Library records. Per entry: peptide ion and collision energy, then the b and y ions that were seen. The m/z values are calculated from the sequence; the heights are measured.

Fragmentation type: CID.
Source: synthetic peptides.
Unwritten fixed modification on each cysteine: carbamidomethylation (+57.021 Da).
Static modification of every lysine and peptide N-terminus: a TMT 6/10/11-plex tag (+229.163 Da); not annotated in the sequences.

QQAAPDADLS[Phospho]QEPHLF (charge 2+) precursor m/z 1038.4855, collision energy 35
358.229 5 b1
416.229 7 y3
486.287 19 b2
513.282 64 y4
557.324 27 b3
628.362 71 b4
642.325 11 y5
725.414 2 b5
760.327 3 y13^2
770.383 12 y6
795.845 4 y14^2
840.441 100 b6
859.875 5 y15^2
899.404 43 b14^2
911.478 14 b7
937.382 14 y7
955.946 54 b15^2
1026.505 55 b8
1050.466 6 y8
1139.589 34 b9
1165.493 4 y9
1236.530 24 y10
1351.557 16 y11
1434.646 4 b11
1448.609 27 y12
1519.646 4 y13
1563.689 46 b12
1590.684 4 y14

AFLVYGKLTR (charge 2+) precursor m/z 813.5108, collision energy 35
276.167 2 y2
301.207 31 b1
389.251 7 y3
402.269 2 y5^2
448.276 62 b2
483.800 7 y6^2
533.335 26 y7^2
561.360 76 b3
589.877 7 y8^2
619.389 19 b7^2
660.428 79 b4
663.411 17 y9^2
675.931 26 b8^2
726.455 36 b9^2
746.509 31 y4
803.530 100 y5
823.492 21 b5
880.513 5 b6
966.593 81 y6
1065.662 76 y7
1178.746 40 y8
1237.771 10 b7
1325.814 55 y9
1350.855 10 b8
1451.903 33 b9

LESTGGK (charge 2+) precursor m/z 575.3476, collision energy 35
296.187 2 y4^2
339.703 1 y5^2
343.254 44 b1
376.276 32 y1
404.224 1 y6^2
433.297 17 y2
472.297 94 b2
490.319 51 y3
559.329 35 b3
591.366 33 y4
660.377 27 b4
678.398 100 y5
717.398 9 b5
774.419 12 b6
807.441 85 y6

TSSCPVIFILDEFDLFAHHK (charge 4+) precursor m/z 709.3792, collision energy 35
325.700 2 y3^2
331.218 1 b1
361.219 2 y4^2
366.208 1 y7^3
376.276 49 y1
415.231 1 y8^3
418.250 3 b2
434.753 5 y5^2
458.245 3 y9^3
491.295 7 y6^2
496.588 2 y10^3
505.282 11 b3
513.335 5 y2
534.282 1 y11^3
548.809 9 y7^2
571.977 11 y12^3
621.000 24 y13^3
622.343 22 y8^2
650.394 9 y3
658.694 26 y14^3
665.313 61 b4
686.864 53 y9^2
691.717 72 y15^3
721.431 1 y4
724.068 11 y16^3
744.378 88 y10^2
762.365 12 b5
777.412 1 y17^3
800.920 100 y11^2
806.422 3 y18^3
820.414 7 b19^3
835.433 3 y19^3
857.462 49 y12^2
861.434 30 b6
868.499 3 y5
930.996 94 y13^2
974.518 21 b7
981.583 2 y6
987.538 35 y14^2
1121.586 7 b8
1234.670 2 b9

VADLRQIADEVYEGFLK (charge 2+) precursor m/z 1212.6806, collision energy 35
376.276 6 y1
489.360 5 y2
515.303 11 b3
606.351 1 b9^2
628.387 1 b4
636.428 2 y3
693.450 19 y4
784.488 4 b5
822.492 6 y5
866.459 2 b13^2
894.970 7 b14^2
898.991 2 y13^2
912.546 2 b6
955.533 100 y14^2
968.504 5 b15^2
985.556 11 y6
1013.046 3 y15^2
1025.046 2 b16^2
1025.630 4 b7
1084.624 8 y7
1096.668 5 b8
1211.695 1 b9
1213.667 7 y8
1328.694 5 y9
1340.737 6 b10
1399.731 5 y10
1439.806 6 b11
1512.815 3 y11
1602.869 4 b12
1640.873 3 y12
1731.911 16 b13
1788.933 2 b14
1796.974 1 y13
1910.058 12 y14
1936.001 4 b15

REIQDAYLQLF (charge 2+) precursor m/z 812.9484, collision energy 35
386.271 1 b1
407.229 1 y3
436.245 13 b5^2
471.764 3 b6^2
515.314 1 b2
553.296 10 b7^2
609.838 14 b8^2
628.398 2 b3
673.867 100 b9^2
730.409 60 b10^2
754.413 2 y6
756.457 3 b4
871.484 25 b5
942.521 5 b6
1105.584 7 b7
1218.668 12 b8
1346.727 6 b9

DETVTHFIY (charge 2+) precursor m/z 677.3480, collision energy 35
345.197 1 b1
442.234 6 y3
456.735 45 b6^2
474.240 1 b2
530.269 100 b7^2
575.287 2 b3
579.293 3 y4
586.811 70 b8^2
775.404 13 b5
912.462 9 b6
1059.531 1 b7

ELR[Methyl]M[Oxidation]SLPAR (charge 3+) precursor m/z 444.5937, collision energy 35
172.108 4 y3^2
175.119 24 y1
228.650 2 y4^2
272.166 1 y5^2
321.710 21 b3^2
343.209 28 y3
345.684 4 y6^2
359.213 87 b1
395.228 18 b4^2
430.742 6 y7^2
438.744 54 b5^2
456.293 21 y4
472.297 11 b2
487.284 100 y8^2
495.286 28 b6^2
543.325 32 y5
579.331 59 b8^2
642.414 4 b3
690.360 6 y6